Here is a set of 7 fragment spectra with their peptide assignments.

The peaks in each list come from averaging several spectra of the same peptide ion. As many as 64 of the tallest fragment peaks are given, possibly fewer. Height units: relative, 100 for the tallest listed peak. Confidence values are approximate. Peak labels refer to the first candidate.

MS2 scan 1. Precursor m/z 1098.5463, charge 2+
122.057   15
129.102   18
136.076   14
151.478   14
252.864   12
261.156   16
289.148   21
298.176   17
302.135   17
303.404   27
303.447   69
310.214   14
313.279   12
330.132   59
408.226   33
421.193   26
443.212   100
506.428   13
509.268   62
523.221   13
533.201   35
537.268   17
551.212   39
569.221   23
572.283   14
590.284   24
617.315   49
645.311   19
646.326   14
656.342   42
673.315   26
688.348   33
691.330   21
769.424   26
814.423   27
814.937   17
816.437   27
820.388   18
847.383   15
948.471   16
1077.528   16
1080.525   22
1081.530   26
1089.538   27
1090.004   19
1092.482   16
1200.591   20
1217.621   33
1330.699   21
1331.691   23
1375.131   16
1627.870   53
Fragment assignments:
ion	m/z
y4+	421.193
y6+	617.315
y7+	688.348
y8+	816.437
y10+	1089.538
y11+	1217.621
y12+	1330.699
y15+	1627.870
y15++	814.423
b6+	569.221
y11-NH3+	1200.591
b6-H2O+	551.212
int PSL	298.176
int PVL	310.214
imm(Y)	136.076
y15++ M+1	814.937
y12+ M+1	1331.691
Assignment: SSGSSYPSLLQC(cam)LKAPVLSDS
Conf.: very likely
Other contenders: none
PTMs: carbamidomethylation on C12
Bonds covered: 8 of 20

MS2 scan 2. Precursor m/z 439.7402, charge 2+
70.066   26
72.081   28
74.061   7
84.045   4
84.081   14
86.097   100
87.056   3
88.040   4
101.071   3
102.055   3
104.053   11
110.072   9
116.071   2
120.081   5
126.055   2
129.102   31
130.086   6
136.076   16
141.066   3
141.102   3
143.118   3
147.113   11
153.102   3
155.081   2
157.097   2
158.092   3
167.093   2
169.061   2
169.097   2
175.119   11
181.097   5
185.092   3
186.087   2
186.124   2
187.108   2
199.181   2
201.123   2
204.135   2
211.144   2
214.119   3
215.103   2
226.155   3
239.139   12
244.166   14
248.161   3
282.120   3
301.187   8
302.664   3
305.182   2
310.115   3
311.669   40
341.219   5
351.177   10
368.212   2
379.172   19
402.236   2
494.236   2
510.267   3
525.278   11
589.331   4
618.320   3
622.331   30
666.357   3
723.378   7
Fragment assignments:
ion	m/z
y1+	147.113
y2+	244.166
y5+	525.278
y6+	622.331
y6++	311.669
y7++	368.212
y1-H2O+	129.102
y1-NH3+	130.086
y2-H2O+	226.155
y6-H2O++	302.664
b2-H2O+	239.139
a1+	116.071
int PS-CO	157.097
int PS	185.092
int LP	211.144
int SGH	282.120
int PSGH	379.172
imm(P)	70.066
imm(T)	74.061
imm(K-NH3)	84.081
imm(L/I)	86.097
imm(H)	110.072
Assignment: (ac)-TLPSGHPK
Conf.: near certain
Other contenders: none
PTMs: acetylation on the N-terminus
Bonds covered: 5 of 7

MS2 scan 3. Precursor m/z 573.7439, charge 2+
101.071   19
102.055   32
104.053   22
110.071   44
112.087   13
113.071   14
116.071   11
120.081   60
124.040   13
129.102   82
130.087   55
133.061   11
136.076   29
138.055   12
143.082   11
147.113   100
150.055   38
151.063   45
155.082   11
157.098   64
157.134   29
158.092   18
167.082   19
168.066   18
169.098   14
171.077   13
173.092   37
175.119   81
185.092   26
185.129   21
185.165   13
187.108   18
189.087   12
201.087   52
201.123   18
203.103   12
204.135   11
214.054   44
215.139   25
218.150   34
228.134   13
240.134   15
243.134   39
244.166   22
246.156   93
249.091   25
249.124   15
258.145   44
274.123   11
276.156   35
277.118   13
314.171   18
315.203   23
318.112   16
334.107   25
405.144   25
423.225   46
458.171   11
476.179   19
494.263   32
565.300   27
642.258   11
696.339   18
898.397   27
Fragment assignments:
ion	m/z
y1+	147.113
y2+	276.156
y3+	423.225
y4+	494.263
y5+	565.300
y6+	696.339
y8+	898.397
b2+	249.091
y1-H2O+	129.102
y1-NH3+	130.087
y2-H2O+	258.145
b2-CH4SO+	185.092
b3-H2O+	318.112
int MAA	274.123
int SDM	334.107
int SDMA	405.144
imm(E)	102.055
imm(M)	104.053
imm(F)	120.081
Assignment: TM(ox)SDMAAFEK
Conf.: near certain
Other contenders: none
PTMs: oxidation on M2
Bonds covered: 7 of 9

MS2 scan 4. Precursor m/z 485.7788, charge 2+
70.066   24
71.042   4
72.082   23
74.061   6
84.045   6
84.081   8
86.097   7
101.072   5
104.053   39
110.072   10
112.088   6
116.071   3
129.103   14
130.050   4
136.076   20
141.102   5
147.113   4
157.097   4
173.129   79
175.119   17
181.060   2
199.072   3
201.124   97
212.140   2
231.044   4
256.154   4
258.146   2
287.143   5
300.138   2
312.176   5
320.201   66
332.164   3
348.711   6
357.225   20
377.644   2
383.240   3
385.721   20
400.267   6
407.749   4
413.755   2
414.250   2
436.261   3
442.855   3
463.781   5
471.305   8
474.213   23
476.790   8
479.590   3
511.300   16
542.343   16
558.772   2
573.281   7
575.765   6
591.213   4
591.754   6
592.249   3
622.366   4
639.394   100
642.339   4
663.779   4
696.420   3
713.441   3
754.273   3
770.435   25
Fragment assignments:
ion	m/z
y1+	147.113
y3+	400.267
y4+	471.305
y5+	542.343
y6+	639.394
y6++	320.201
y7+	770.435
y7++	385.721
b2+	201.124
b3+	332.164
y1-H2O+	129.103
y3-NH3+	383.240
y6-NH3+	622.366
a1+	74.061
a2+	173.129
int MPA	300.138
imm(P)	70.066
imm(V)	72.082
imm(K-NH3)	84.081
imm(M)	104.053
imm(R-NH3)	112.088
Assignment: TVMPAAPRK
Conf.: near certain
Other contenders: none
PTMs: none
Bonds covered: 6 of 8

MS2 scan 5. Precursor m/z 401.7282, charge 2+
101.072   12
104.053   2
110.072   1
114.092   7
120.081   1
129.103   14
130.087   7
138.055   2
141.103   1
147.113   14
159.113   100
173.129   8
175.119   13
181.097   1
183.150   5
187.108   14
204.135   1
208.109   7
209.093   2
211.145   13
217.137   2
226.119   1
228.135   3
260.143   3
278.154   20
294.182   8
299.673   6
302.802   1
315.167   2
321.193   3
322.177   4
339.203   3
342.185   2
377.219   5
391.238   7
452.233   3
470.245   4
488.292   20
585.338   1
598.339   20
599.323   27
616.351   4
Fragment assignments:
ion	m/z
y1+	147.113
y2+	278.154
y3+	391.238
y4+	488.292
y5+	616.351
b2+	187.108
b3+	315.167
y1-H2O+	129.103
y1-NH3+	130.087
y2-H2O+	260.143
y5-NH3+	599.323
a2+	159.113
int PL-CO	183.150
int PL	211.145
int QP	226.119
int VQ	228.135
int QPL	339.203
int PLM	342.185
int QPLM	470.245
imm(Q)	101.072
imm(M)	104.053
Assignment: SVQPLMK
Conf.: near certain
Other contenders: none
PTMs: none
Bonds covered: 5 of 6

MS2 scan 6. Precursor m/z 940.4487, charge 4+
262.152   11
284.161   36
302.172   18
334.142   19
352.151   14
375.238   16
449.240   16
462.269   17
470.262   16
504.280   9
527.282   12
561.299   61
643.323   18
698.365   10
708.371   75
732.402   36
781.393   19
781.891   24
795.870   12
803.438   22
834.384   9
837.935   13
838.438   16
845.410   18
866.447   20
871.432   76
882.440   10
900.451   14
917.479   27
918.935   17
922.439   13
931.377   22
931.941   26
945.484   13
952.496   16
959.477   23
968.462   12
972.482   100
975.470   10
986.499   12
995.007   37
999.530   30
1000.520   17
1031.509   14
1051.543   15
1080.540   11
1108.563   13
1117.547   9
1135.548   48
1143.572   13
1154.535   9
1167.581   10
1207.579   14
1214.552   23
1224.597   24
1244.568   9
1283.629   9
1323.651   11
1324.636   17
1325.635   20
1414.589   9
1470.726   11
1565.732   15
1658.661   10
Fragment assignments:
ion	m/z
y31+++	1224.597
b3+	302.172
b4+	449.240
b8+	900.451
b9+	999.530
b14++	781.393
b15++	837.935
b16++	866.447
b17++	959.477
b18++	995.007
b19++	1051.543
b20++	1108.563
y19-H2O++	1154.535
b3-H2O+	284.161
b8-H2O+	882.440
b13-H2O++	708.371
b18-NH3++	986.499
int FGE	334.142
b14++ M+1	781.891
b15++ M+1	838.438
b9+ M+1	1000.520
Assignment: STIFVQSHVPEHAQLGWALNC(cam)YTYFGELSRM(ox)T
Conf.: very likely
Other contenders: none
PTMs: carbamidomethylation on C21 and oxidation on M31
Bonds covered: 12 of 31

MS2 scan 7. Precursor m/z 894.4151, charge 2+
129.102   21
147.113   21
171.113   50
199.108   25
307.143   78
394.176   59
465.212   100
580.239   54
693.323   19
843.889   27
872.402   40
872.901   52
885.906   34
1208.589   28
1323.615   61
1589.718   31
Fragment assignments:
ion	m/z
y1+	147.113
y2+	307.143
y3+	394.176
y4+	465.212
y5+	580.239
y6+	693.323
y14+	1589.718
y15++	843.889
b2+	199.108
b11+	1208.589
b12+	1323.615
y1-H2O+	129.102
a2+	171.113
p-NH3++	885.906
Assignment: TPPEERDQAAIDASC(cam)K
Conf.: near certain
Other contenders: none
PTMs: carbamidomethylation on C15
Bonds covered: 8 of 15

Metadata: Species: Escherichia coli. Ion dissociation was performed by HCD.